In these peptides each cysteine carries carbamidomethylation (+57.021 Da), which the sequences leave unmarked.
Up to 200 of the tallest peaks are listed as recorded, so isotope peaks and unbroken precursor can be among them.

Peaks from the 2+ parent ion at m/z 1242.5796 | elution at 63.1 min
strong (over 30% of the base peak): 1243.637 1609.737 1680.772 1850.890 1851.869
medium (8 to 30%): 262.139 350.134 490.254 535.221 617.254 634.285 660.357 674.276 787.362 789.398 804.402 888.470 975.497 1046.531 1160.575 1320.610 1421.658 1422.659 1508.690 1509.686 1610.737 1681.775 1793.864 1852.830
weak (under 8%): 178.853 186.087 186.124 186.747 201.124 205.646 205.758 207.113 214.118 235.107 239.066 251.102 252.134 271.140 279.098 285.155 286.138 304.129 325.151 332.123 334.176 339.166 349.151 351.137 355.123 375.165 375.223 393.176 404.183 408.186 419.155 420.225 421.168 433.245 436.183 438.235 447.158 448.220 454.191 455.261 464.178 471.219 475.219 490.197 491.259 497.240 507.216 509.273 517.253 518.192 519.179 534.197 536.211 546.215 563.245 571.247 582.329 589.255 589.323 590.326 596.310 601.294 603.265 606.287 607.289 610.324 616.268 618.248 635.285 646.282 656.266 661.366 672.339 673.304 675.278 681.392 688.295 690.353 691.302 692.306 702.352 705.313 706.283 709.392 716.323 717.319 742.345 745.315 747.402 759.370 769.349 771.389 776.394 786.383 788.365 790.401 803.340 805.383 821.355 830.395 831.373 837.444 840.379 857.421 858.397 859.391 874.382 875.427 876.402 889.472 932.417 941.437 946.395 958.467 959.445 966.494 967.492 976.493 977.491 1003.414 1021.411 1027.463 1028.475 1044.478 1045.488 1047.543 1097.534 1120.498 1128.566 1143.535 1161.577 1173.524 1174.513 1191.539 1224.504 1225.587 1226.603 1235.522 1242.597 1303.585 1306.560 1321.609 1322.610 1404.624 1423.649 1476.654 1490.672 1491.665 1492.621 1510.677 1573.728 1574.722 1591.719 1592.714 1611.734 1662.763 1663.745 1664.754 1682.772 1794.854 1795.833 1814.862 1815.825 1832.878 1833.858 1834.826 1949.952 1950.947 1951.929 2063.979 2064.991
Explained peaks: 186.087 internal AN, 186.124 internal NV-CO, 207.113 internal YA-CO, 214.118 internal NV, 235.107 internal YA, 251.102 internal DY-CO, 262.139 y2, 271.140 internal NVG, 279.098 internal DY, 285.155 internal ANV, 286.138 internal AVD, 332.123 b3-H2O, 349.151 internal YAN, 350.134 b3, 351.137 b3 iso1, 375.223 y3, 393.176 a4, 421.168 b4, 448.220 internal YANV, 464.178 internal DYAN, 490.254 y4, 491.259 y4 iso1, 518.192 b5-NH3, 535.221 b5, 589.323 y5, 590.326 y5 iso1, 606.287 a6, 607.289 a6 iso1, 616.268 b6-H2O, 617.254 b6-NH3, 634.285 b6, 635.285 b6 iso1, 660.357 y6, 661.366 y6 iso1, 673.304 b7-H2O, 674.276 b7-NH3, 675.278 b7-NH3 iso1, 691.302 b7, 692.306 b7 iso1, 771.389 y7-H2O, 776.394 a8, 786.383 b8-H2O, 787.362 b8-NH3, 788.365 b8-NH3 iso1, 789.398 y7, 790.401 y7 iso1, 804.402 b8, 805.383 y15²⁺, 857.421 b9-H2O, 858.397 b9-NH3, 875.427 b9, 888.470 y8, 889.472 y8 iso1, 958.467 b10-H2O, 959.445 b10-NH3, 975.497 y9, 976.493 y9 iso1, 977.491 y9 iso2, 1046.531 y10, 1047.543 y10 iso1, 1143.535 y11-NH3, 1160.575 y11, 1161.577 y11 iso1, 1303.585 y12-NH3, 1306.560 b13-H2O, 1320.610 y12, 1321.609 y12 iso1, 1322.610 y12 iso2, 1404.624 y13-NH3, 1421.658 y13, 1422.659 y13 iso1, 1490.672 y14-H2O, 1491.665 b15-H2O, 1492.621 b15-NH3, 1508.690 y14, 1509.686 y14 iso1, 1510.677 y14 iso2, 1591.719 y15-H2O, 1592.714 y15-H2O iso1, 1609.737 y15, 1610.737 y15 iso1, 1611.734 y15 iso2, 1662.763 y16-H2O, 1663.745 y16-NH3, 1664.754 y16-NH3 iso1, 1680.772 y16, 1681.775 y16 iso1, 1682.772 y16 iso2, 1793.864 y17, 1794.854 y17 iso1, 1832.878 y18-H2O, 1833.858 y18-NH3, 1850.890 y18, 1949.952 y19, 1950.947 y19 iso1, 2063.979 y20, 2064.991 y20 iso1
Rank 1: ADYANVGLATSTCNASVEAVDIDK (99%)
Modified residues: only the fixed ones
Elemental formula: C103H166N28O41S
Intensity explained: 66%
Backbone bonds with an ion: 20 of 23
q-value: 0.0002
From protein: Outer membrane protein (PBR_0330, D8DXY1)
Taxon: Segatella baroniae
Residues whose order the peaks leave open: A1-Y3, D23-K24

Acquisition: Sample origin: Segatella baroniae B14. Sample details: strain: B14; material: cells; medium: M2-B. Digest: trypsin. Instrument: Q Exactive HF, HCD.